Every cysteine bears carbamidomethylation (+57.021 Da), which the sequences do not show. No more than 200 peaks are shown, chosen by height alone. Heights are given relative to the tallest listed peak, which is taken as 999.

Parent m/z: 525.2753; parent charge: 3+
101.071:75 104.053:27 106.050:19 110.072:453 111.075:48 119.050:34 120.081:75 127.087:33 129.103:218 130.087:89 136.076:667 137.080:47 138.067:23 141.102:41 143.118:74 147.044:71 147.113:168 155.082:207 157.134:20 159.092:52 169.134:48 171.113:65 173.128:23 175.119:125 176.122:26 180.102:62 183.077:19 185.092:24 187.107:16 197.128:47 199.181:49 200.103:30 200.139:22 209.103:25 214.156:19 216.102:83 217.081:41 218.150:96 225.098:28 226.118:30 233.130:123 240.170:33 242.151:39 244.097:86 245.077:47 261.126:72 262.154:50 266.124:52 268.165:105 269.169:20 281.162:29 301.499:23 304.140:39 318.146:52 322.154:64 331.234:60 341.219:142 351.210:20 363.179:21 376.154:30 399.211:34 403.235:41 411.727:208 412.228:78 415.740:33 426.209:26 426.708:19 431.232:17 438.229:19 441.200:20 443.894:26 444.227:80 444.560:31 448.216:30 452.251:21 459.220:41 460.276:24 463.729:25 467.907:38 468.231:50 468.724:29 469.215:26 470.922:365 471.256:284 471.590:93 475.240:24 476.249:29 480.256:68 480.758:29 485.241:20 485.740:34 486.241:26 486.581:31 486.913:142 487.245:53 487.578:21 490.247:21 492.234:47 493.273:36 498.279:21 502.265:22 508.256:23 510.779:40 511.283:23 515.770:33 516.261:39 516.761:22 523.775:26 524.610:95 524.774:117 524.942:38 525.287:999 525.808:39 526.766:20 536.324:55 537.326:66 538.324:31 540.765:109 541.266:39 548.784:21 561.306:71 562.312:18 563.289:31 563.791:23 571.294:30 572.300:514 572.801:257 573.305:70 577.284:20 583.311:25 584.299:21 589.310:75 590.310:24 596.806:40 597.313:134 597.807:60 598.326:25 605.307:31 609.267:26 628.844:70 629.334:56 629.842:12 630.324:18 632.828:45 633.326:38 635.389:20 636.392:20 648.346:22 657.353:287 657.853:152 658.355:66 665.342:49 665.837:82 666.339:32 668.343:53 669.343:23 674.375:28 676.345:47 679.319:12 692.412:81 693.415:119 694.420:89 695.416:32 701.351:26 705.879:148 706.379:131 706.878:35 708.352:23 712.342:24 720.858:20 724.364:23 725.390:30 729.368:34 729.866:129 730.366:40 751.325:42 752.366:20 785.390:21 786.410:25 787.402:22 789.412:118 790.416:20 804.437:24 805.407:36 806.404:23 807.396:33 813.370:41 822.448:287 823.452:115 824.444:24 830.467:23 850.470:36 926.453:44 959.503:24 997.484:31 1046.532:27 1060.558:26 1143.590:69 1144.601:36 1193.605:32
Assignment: YPGLPSHPQHELAK
How sure: 0.99
Theoretical neutral mass: 1572.8049 Da | Precursor mass error: -0.5 ppm | Intensity explained: 51% | Bond coverage: 12 of 13 | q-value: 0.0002 | Termini: one end was not made by the enzyme
Interpreted peaks: imm. Q at 101.071 | imm. H at 110.072 | imm. H 13C at 111.075 | internal PG-CO at 127.087 | y1-H2O at 129.103 | y1-NH3 at 130.087 | imm. Y at 136.076 | imm. Y 13C at 137.080 | internal GL-CO at 143.118 | y1 at 147.113 | internal PG at 155.082 | internal GL at 171.113 | internal PS at 185.092 | y2-H2O at 200.139 | y2 at 218.150 | internal SH at 225.098 | internal PQ at 226.118 | a2 at 233.130 | b2 at 261.126 | internal QH at 266.124 | internal PGL at 268.165 | internal PGL 13C at 269.169 | internal PSH-H2O at 304.140 | b3 at 318.146 | internal PSH at 322.154 | y3 at 331.234 | internal HPQ at 363.179 | a4 at 403.235 | y7^2+ at 411.727 | y7^2+ 13C at 412.228 | b4 at 431.232 | internal PGLPS at 452.251 | y4 at 460.276 | y13^3+ at 470.922 | y13^3+ 13C at 471.256 | y13^3+ 13C2 at 471.590 | y8^2+ at 480.256 | y8^2+ 13C at 480.758 | internal QHEL at 508.256 | y10-H2O^2+ at 563.289 | y10-H2O^2+ 13C at 563.791 | y10^2+ at 572.300 | y10^2+ 13C at 572.801 | y10^2+ 13C2 at 573.305 | internal PGLPSH at 589.310 | internal PGLPSH 13C at 590.310 | internal PQHEL at 605.307 | y11^2+ at 628.844 | y12-H2O^2+ at 648.346 | y12^2+ at 657.353 | y12^2+ 13C at 657.853 | y12^2+ 13C2 at 658.355 | internal PQHELA at 676.345 | y13^2+ at 705.879 | y13^2+ 13C at 706.379 | y13^2+ 13C2 at 706.878 | y6 at 725.390 | y7-H2O at 804.437 | y7 at 822.448 | y7 13C at 823.452 | y8 at 959.503 | y9 at 1046.532 | y10 at 1143.590 | y10 13C at 1144.601

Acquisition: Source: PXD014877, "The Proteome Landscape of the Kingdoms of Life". The digest was prepared with trypsin. The peptide ions were fragmented by HCD; the mass spectrometer was Q Exactive.